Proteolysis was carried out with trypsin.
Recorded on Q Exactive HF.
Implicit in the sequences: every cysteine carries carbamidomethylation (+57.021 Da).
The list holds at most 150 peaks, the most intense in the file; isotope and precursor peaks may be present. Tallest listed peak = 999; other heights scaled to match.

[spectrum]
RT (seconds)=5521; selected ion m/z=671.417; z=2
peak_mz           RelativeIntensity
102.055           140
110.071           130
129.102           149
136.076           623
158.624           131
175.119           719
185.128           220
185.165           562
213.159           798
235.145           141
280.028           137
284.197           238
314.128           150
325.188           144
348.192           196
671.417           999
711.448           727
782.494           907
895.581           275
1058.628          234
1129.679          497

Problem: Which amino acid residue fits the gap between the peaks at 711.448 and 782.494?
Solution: The observed gap, 71.046, agrees with the residue mass of alanine (A), 71.037.

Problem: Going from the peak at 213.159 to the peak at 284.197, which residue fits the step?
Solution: The match is alanine (A): gap 71.038, residue mass 71.037.

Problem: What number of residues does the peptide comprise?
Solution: A total of 13 residues.

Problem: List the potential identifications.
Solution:
1) VLAYIAPVLLGGR [near certain, 99%]

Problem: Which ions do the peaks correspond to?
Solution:
ion	m/z
p^2+	671.42
y8	782.49
b2	213.16
y7	711.45
y1	175.12
immonium Y	136.08
a2	185.17
y11	1129.68
y9	895.58
b3	284.20
y10	1058.63
int LA	185.13
int LAY	348.19